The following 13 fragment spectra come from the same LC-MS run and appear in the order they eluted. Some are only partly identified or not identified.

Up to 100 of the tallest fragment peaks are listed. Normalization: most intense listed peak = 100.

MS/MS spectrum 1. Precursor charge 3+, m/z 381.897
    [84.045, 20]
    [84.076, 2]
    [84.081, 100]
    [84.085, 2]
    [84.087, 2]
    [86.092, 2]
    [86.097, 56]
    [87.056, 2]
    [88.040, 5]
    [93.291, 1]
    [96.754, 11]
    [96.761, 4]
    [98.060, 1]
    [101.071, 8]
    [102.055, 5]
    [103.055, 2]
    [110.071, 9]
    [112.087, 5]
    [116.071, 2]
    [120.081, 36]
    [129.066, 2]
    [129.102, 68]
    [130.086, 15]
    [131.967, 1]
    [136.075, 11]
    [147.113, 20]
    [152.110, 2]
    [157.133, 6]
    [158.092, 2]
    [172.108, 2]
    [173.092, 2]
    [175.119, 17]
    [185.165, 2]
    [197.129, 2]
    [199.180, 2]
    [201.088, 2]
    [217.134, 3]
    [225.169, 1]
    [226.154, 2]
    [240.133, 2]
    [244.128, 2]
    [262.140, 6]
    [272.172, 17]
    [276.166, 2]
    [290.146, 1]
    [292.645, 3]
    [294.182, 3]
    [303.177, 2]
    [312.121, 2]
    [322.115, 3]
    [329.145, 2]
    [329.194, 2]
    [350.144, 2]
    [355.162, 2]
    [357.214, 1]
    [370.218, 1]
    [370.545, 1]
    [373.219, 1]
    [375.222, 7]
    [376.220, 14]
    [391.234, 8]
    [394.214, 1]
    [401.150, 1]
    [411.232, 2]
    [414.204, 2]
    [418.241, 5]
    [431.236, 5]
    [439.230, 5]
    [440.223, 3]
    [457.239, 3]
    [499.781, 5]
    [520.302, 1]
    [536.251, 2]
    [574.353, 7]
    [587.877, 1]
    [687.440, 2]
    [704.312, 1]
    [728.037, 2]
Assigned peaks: 147.113 (y1) | 262.140 (y2) | 375.222 (y3) | 574.353 (y5) | 687.440 (y6) | 457.239 (b4) | 129.102 (y1-H2O) | 130.086 (y1-NH3) | 244.128 (y2-H2O) | 357.214 (y3-H2O) | 499.781 (y9-NH3^2) | 240.133 (b2-NH3) | 120.081 (b2-H2O^2) | 439.230 (b4-H2O) | 376.220 (parent-NH3^3) | 329.145 (int(QAE)) | 84.045 (imm E-H2O) | 84.081 (imm K-NH3) | 86.097 (imm L/I) | 88.040 (imm D) | 101.071 (imm Q) | 102.055 (imm E)
Putative peptide: KQAEIAKLDK - moderate

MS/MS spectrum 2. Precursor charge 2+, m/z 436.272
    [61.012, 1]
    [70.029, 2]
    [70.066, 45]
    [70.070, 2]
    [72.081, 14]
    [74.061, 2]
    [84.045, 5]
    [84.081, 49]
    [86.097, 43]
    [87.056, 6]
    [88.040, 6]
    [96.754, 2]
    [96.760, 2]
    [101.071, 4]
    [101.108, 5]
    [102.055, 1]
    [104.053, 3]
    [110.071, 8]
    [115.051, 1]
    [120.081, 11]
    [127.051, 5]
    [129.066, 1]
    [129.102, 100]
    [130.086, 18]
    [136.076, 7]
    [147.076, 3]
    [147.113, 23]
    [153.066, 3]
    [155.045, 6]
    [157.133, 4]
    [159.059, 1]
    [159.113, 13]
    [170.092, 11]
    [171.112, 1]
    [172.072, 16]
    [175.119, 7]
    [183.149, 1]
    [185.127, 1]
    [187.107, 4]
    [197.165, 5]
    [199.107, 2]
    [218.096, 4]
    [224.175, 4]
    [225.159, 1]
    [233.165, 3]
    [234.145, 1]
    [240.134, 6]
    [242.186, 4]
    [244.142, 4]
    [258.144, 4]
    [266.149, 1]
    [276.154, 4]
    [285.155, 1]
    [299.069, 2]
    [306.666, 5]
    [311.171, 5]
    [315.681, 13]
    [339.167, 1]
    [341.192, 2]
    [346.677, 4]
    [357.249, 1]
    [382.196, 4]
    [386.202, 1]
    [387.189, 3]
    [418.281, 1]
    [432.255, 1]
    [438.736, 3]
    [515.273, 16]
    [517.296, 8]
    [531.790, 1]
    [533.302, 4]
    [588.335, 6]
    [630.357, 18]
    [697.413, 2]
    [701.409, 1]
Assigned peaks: 175.119 (y1) | 432.255 (y4) | 533.302 (y5) | 630.357 (y6) | 315.681 (y6^2) | 242.186 (b2) | 224.175 (b2-H2O) | 225.159 (b2-NH3) | 101.108 (a1) | 240.134 (int(SIG-H2O)) | 258.144 (int(SIG)) | 70.066 (imm P) | 74.061 (imm T) | 84.081 (imm K-NH3) | 86.097 (imm L/I)
Putative peptide: KLPTSIGR - low

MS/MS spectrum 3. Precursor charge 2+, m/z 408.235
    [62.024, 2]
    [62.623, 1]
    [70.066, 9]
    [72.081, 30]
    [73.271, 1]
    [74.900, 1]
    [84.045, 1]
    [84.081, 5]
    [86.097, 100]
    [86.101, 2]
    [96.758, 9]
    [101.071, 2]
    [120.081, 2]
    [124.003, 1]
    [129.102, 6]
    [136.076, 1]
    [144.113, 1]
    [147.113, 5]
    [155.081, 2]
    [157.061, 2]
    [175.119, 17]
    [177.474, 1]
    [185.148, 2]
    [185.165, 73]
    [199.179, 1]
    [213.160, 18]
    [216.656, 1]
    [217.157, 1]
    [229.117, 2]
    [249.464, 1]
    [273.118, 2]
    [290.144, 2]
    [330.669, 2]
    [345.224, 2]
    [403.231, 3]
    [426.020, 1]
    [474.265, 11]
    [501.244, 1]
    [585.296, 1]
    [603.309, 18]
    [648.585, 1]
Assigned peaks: 175.119 (y1) | 290.144 (y2) | 403.231 (y3) | 474.265 (y4) | 603.309 (y5) | 213.160 (b2) | 273.118 (y2-NH3) | 585.296 (y5-H2O) | 185.165 (a2) | 229.117 (int(VE)) | 72.081 (imm V) | 84.045 (imm E-H2O) | 86.097 (imm L/I)
Putative peptide: LVEALDR - moderate

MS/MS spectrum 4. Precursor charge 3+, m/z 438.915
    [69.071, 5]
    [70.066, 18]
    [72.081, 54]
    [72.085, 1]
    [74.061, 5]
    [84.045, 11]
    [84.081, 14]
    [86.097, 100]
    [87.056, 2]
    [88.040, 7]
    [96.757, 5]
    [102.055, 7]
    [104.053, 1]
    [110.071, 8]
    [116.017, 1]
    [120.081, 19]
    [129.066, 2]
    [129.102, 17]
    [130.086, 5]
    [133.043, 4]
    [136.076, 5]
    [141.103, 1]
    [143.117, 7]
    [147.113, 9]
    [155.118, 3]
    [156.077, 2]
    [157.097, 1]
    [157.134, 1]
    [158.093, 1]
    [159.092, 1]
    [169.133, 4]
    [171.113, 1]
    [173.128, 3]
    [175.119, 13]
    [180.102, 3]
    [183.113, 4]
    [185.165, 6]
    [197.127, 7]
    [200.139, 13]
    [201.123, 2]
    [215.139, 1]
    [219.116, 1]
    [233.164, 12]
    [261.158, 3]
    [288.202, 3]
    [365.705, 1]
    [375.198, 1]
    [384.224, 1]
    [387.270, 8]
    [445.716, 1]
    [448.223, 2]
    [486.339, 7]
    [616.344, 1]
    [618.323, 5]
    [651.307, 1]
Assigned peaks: 175.119 (y1) | 288.202 (y2) | 387.270 (y3) | 486.339 (y4) | 171.113 (b2) | 158.093 (y1-NH3) | 143.117 (a2) | 72.081 (imm V) | 84.045 (imm E-H2O) | 86.097 (imm L/I) | 87.056 (imm N) | 102.055 (imm E) | 133.043 (imm C(cam))
Putative peptide: IGRNEC[Carbamidomethyl]VVVIR - moderate

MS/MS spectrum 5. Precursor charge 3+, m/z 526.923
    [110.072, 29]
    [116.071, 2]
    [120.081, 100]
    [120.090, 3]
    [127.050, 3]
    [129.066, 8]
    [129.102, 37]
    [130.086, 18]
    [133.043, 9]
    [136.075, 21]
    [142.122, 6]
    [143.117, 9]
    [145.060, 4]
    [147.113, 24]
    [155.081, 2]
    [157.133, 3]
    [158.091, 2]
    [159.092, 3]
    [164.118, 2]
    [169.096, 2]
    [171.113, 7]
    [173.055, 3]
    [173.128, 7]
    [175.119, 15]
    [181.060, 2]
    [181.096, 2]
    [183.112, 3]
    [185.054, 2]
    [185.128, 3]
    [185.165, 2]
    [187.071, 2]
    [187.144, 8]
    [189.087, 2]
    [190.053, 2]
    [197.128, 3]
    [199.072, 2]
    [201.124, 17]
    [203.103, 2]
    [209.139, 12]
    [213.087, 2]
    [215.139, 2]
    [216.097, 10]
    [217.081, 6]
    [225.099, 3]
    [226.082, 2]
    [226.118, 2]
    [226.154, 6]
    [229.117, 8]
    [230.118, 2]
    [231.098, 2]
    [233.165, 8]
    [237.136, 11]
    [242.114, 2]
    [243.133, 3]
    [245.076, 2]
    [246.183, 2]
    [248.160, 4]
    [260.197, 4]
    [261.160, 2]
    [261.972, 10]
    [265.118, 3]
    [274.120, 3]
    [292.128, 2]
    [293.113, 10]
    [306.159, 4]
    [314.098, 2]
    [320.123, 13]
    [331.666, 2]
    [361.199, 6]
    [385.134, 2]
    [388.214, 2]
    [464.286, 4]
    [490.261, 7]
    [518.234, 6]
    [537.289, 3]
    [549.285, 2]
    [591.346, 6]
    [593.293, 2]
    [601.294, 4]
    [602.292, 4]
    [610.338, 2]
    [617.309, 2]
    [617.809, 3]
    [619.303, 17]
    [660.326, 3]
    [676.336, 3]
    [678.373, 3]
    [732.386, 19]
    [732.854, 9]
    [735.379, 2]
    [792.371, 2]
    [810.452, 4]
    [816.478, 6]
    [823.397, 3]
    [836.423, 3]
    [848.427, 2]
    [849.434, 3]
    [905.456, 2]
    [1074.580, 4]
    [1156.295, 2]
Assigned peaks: nothing assigned
Putative peptide: unidentified

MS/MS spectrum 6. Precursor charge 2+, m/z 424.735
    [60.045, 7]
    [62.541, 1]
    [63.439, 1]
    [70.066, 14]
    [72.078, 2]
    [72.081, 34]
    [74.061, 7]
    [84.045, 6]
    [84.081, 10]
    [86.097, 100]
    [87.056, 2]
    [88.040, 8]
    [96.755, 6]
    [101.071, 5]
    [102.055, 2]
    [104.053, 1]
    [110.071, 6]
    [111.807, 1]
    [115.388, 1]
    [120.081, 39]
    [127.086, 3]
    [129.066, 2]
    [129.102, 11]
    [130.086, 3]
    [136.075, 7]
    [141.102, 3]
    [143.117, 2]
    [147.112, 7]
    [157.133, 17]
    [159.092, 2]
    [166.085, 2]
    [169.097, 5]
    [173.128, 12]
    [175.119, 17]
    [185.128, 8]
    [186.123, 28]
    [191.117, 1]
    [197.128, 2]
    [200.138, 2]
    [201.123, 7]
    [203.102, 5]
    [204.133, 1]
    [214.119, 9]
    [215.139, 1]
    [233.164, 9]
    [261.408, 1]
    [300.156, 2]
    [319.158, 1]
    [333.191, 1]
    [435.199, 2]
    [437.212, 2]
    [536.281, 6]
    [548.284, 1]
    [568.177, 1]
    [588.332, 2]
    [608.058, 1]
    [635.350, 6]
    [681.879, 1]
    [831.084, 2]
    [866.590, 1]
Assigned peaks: 175.119 (y1) | 437.212 (y3) | 536.281 (y4) | 635.350 (y5) | 214.119 (b2) | 87.056 (a1) | 186.123 (a2) | 72.081 (imm V) | 88.040 (imm D) | 120.081 (imm F)
Putative peptide: NVVVFDR - low

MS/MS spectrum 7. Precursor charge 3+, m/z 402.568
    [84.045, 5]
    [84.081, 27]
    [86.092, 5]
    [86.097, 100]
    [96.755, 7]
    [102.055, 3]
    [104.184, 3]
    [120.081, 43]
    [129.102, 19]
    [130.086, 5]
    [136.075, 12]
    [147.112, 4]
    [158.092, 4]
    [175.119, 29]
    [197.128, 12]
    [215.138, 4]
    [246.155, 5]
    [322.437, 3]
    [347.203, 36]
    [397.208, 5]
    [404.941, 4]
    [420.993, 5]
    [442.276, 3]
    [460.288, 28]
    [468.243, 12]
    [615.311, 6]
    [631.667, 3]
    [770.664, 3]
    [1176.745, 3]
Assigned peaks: nothing assigned
Putative peptide: none found

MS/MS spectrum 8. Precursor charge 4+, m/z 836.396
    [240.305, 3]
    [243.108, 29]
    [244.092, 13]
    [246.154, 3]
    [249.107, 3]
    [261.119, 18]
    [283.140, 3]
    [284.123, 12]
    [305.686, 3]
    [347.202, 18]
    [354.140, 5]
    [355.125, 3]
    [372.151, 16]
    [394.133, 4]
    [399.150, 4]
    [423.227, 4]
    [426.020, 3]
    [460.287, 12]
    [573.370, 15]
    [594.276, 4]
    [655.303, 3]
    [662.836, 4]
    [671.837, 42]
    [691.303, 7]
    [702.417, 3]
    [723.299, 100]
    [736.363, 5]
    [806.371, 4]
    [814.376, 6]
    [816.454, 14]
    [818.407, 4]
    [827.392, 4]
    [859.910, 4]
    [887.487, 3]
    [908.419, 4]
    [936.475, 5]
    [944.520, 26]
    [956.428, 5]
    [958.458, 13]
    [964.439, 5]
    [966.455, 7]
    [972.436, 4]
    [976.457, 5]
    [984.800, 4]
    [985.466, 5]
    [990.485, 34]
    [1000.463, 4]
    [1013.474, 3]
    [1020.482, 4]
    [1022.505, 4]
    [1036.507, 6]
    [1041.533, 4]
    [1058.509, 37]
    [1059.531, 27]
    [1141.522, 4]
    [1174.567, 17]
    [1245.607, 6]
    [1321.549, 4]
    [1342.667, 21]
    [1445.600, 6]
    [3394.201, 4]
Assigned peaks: nothing assigned
Putative peptide: no peptide assigned

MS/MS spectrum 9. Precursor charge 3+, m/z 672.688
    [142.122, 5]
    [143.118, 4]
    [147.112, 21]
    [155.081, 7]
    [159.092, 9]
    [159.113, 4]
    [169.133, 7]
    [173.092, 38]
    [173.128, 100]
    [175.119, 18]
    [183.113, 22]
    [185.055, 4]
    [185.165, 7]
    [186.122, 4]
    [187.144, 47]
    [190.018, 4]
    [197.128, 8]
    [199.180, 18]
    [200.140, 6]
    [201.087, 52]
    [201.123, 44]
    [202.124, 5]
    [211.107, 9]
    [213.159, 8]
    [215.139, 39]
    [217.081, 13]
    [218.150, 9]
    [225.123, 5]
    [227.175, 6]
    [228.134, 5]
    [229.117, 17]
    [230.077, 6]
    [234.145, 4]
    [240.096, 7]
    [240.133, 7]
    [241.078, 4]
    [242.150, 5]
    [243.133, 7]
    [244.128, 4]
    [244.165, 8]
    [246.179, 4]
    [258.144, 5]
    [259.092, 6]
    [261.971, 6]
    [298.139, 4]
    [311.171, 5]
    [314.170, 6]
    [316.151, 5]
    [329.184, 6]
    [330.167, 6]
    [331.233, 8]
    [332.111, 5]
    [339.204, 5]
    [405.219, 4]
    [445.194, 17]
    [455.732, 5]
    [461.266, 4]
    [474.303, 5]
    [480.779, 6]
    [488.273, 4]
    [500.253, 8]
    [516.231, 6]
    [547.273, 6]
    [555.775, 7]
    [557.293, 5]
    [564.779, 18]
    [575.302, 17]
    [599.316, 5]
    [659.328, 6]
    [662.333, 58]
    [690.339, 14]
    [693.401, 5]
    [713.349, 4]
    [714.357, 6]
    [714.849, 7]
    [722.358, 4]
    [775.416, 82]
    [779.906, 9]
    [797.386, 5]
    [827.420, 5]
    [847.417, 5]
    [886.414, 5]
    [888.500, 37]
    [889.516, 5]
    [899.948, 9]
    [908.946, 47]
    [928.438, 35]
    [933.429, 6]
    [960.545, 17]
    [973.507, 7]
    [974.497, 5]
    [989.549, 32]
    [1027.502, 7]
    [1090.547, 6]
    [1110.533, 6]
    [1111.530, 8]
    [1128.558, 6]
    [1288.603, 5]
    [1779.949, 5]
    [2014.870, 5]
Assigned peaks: nothing assigned
Putative peptide: no reliable match

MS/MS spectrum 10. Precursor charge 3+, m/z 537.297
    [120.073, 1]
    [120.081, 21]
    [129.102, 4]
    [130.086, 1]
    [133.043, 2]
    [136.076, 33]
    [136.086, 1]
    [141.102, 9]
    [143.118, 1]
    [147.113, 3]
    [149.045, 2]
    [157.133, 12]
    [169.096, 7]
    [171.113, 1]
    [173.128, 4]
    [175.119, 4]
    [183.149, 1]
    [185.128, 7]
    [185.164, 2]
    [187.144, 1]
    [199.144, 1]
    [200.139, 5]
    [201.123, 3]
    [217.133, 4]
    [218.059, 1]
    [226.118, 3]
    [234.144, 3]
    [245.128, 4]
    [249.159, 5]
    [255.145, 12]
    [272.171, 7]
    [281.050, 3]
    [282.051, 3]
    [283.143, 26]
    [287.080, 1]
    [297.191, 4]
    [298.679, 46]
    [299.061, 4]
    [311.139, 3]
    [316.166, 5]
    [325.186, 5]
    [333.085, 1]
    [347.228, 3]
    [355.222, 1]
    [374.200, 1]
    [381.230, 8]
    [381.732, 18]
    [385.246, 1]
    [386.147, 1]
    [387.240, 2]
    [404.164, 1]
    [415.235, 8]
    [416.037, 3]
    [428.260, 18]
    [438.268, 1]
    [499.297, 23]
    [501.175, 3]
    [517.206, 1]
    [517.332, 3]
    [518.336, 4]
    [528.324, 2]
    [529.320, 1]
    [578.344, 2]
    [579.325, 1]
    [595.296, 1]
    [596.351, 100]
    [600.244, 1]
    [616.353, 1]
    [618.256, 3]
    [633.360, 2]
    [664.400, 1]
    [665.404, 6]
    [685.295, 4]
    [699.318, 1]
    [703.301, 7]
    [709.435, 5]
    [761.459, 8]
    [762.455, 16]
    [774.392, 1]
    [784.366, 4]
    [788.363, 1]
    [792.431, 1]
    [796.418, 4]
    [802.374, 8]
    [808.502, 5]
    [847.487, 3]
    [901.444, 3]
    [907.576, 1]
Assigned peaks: nothing assigned
Putative peptide: unidentified

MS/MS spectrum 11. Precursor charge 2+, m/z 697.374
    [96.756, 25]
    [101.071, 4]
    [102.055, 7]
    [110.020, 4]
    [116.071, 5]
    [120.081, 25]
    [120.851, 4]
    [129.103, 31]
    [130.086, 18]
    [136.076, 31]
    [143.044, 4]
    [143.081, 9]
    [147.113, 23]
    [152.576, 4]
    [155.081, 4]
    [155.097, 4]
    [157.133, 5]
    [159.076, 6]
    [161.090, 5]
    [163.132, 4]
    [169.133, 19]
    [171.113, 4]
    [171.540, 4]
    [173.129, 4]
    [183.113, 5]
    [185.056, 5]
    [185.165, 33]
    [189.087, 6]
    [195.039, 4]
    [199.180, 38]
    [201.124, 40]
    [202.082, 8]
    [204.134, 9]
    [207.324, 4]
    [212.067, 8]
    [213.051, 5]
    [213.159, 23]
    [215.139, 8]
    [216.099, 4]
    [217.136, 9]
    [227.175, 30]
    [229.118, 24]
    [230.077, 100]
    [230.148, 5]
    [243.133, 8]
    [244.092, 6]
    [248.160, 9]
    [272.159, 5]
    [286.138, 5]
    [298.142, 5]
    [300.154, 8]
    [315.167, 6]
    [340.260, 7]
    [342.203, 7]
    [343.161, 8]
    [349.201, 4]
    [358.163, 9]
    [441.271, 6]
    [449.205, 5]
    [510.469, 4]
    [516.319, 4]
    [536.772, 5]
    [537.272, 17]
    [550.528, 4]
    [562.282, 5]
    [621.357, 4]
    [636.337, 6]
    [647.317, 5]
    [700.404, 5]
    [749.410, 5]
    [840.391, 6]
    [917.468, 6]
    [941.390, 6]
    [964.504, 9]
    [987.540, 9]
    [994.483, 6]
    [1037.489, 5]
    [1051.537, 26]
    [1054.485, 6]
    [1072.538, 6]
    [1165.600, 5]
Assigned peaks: nothing assigned
Putative peptide: not identified

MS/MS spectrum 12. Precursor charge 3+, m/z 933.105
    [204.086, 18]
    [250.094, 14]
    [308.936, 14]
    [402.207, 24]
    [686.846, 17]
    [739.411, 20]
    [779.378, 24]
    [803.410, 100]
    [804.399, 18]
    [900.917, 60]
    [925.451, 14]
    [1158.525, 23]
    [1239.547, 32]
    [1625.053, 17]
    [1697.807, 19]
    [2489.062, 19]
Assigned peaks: nothing assigned
Putative peptide: none found

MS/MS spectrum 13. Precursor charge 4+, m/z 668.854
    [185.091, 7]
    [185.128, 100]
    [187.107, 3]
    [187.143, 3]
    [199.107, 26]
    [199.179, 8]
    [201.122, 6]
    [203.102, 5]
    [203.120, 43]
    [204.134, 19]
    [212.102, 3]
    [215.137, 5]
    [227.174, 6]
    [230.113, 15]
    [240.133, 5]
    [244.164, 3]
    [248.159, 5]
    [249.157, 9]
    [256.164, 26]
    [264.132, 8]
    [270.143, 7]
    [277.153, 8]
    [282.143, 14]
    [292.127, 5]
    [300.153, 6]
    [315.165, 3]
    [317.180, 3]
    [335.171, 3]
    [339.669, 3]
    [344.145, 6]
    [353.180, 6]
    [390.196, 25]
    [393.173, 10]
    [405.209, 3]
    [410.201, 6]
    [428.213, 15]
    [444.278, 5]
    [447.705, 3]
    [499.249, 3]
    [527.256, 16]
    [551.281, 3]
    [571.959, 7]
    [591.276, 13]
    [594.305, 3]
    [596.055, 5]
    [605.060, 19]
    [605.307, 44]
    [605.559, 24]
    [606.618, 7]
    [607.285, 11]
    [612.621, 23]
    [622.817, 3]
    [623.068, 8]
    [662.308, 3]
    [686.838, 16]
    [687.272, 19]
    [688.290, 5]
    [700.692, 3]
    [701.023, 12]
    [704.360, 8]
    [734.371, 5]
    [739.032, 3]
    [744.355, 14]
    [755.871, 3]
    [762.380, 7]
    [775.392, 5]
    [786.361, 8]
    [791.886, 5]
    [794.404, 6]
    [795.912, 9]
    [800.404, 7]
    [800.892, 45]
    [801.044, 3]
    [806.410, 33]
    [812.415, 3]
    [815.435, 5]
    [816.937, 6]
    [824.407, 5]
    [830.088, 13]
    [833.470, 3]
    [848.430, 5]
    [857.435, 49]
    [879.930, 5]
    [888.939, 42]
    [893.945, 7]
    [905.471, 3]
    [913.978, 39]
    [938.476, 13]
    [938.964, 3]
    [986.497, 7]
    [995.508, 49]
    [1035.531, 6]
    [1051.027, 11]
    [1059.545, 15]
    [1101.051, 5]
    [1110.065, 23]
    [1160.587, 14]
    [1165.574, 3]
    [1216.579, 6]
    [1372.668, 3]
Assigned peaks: nothing assigned
Putative peptide: unknown

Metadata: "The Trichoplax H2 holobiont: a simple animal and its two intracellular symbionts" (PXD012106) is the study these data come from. Species sampled: Trichoplax sp. H2. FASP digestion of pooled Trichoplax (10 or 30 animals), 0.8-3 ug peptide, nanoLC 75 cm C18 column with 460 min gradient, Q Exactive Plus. Sample conditions: material: whole animals. Digestion enzyme: trypsin. The fragmentation method was HCD.